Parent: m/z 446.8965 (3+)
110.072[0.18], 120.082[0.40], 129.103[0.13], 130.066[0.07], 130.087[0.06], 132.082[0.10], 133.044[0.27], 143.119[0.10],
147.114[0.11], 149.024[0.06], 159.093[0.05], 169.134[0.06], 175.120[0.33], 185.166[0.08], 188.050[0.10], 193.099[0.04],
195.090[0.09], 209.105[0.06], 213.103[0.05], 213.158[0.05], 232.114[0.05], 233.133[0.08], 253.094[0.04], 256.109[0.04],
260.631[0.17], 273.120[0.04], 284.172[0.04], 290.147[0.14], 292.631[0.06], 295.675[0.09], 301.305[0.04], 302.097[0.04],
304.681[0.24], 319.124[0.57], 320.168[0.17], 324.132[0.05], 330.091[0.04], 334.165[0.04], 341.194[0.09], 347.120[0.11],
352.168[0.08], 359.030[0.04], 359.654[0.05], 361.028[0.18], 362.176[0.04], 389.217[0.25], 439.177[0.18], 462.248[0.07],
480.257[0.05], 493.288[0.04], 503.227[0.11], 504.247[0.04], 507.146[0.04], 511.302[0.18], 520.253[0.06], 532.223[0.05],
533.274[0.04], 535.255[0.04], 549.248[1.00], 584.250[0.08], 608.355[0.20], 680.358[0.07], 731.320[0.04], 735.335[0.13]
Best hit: M[+15.9949]IAHDFPGIGHK - very high, 99%
Molecular formula: C60H91N17O16S; Precursor error: +9.4 ppm; Bond coverage: 6 of 11; From protein: Interstitial collagenase (MMP1, P03956); Location: 414-425; Precursor neutral mass: 1337.668 Da; Order not shown by the fragments: M1-D5, G8-I9
Annotation:
110.072  H immonium
120.082  F immonium
129.103  y1-H2O
130.087  y1-NH3
147.114  y1
233.133  a2
284.172  y2
292.631  b5++
304.681  y6++
324.132  internal AHD
341.194  y3
462.248  internal PGIGH
511.302  y5
520.253  b5-CH4SO
584.250  b5
608.355  y6
731.320  b6

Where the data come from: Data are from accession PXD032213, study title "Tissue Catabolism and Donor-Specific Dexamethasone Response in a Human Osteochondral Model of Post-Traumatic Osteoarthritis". Material from Homo sapiens was analysed. The proteins were cleaved with trypsin. Acquisition: HCD on Q Exactive HF-X.